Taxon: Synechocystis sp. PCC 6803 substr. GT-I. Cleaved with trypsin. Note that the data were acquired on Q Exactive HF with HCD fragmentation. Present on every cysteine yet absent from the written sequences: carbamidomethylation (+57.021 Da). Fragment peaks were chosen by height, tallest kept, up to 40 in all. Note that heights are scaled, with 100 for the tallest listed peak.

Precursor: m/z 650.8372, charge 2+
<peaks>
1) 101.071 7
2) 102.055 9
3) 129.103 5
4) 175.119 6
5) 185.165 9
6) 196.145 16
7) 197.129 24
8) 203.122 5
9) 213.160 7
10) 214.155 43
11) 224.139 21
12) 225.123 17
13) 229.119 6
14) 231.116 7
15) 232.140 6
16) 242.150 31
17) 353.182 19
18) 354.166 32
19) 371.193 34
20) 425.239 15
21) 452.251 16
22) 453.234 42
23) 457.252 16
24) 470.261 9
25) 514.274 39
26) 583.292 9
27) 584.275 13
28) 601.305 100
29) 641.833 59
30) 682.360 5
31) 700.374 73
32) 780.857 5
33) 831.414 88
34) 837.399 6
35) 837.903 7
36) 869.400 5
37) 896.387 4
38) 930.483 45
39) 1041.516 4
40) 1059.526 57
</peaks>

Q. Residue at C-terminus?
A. Arginine [R].

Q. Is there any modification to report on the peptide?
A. No, there is none to report.

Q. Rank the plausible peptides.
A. QLEVMVSGPGAGR (very high)

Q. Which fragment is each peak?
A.
101.071: a1
102.055: immonium E
175.119: y1
203.122: internal VM-CO
214.155: a2
224.139: b2-H2O
225.123: b2-NH3
229.119: internal EV
231.116: internal VM
232.140: y2
242.150: b2
353.182: b3-H2O
354.166: b3-NH3
371.193: b3
452.251: b4-H2O
453.234: b4-NH3
457.252: y5
470.261: b4
514.274: y6
583.292: b5-H2O
584.275: b5-NH3
601.305: b5
641.833: precursor-H2O^2+
682.360: b6-H2O
700.374: b6
831.414: y9
930.483: y10
1041.516: y11-H2O
1059.526: y11

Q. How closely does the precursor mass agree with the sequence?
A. Taking 650.8375 as the calculated m/z, the error equals -0.5 ppm.

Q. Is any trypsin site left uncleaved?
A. No missed sites.